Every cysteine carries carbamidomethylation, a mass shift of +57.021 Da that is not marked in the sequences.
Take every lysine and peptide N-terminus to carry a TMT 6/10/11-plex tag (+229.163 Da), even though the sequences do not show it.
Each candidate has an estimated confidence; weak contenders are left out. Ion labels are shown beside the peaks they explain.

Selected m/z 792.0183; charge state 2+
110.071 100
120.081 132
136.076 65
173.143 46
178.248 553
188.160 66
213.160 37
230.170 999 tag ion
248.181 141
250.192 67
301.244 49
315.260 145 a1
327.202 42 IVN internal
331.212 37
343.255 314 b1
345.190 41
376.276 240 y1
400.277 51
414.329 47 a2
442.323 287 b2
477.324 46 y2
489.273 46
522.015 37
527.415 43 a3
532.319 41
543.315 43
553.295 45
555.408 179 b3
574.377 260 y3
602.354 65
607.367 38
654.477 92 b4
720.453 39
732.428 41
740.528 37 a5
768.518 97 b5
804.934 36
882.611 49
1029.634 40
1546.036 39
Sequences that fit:
1) LVIVNLQPTK: 0.99
Molecular formula: C68[13C]8H133N15[15N]2O18
Error: -0.2 ppm
Backbone bonds with an ion: 8 of 9
Protein: NAD-dependent protein deacylase sirtuin-6 (SIRT6, Q8N6T7)
Protein positions: 236-245
Taxon: Homo sapiens
Observed mass: 1582.022 Da

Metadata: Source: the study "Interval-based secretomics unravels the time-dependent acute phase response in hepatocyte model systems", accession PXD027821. Sample organism: Homo sapiens. The sample: material: secretome (cell culture supernatant). Proteins were digested with trypsin. The mass spectrometer was Q Exactive.